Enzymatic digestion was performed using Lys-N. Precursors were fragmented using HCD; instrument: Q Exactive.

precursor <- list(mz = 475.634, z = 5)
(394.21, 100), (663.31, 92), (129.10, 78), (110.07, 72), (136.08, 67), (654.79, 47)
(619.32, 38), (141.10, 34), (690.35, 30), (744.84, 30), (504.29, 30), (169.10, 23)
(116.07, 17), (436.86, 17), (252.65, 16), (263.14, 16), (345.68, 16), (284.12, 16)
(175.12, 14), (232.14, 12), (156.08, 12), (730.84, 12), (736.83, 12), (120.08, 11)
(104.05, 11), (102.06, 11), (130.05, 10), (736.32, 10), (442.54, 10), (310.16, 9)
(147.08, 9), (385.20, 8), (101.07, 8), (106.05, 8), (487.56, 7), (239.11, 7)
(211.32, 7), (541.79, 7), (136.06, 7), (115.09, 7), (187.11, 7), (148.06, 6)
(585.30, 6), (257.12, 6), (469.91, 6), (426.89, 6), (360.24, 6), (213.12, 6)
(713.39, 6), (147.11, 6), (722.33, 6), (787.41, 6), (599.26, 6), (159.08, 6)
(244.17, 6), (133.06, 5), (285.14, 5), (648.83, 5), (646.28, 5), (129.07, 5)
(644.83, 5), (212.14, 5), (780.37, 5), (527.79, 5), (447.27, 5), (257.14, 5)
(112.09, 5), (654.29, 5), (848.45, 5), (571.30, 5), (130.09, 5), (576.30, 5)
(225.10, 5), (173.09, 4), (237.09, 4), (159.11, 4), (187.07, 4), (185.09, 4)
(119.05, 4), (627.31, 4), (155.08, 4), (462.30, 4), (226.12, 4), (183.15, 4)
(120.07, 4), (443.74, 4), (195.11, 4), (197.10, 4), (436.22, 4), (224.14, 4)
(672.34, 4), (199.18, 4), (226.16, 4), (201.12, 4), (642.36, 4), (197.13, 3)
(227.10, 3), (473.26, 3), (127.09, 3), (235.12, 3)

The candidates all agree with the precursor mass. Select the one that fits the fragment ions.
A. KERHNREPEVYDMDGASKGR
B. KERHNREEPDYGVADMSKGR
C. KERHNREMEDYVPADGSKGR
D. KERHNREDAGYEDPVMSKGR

Option: C; peptide: KERHNREMEDYVPADGSKGR.

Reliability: very high, 99%
Identified fragments: 102.06: immonium E, 104.05: immonium M, 110.07: immonium H, 112.09: immonium R-NH3, 136.08: immonium Y, 141.10: internal PA-CO, 159.08: internal AD-CO, 169.10: internal PA, 175.12: y1, 187.07: internal AD, 197.13: internal VP, 224.14: y4^2, 232.14: y2, 252.65: y5^2, 263.14: y8^3, 284.12: internal PAD, 310.16: y6^2, 345.68: y7^2, 360.24: y3, 385.20: y8-H2O^2, 394.21: y8^2, 442.54: b10^3, 443.74: y9^2, 447.27: y4, 504.29: y5, 619.32: y6, 654.79: b10-NH3^2, 663.31: b10^2, 672.34: y7-H2O, 690.35: y7, 736.32: b11-NH3^2, 736.83: b11-NH3^2 isotope, 744.84: b11^2, 787.41: y8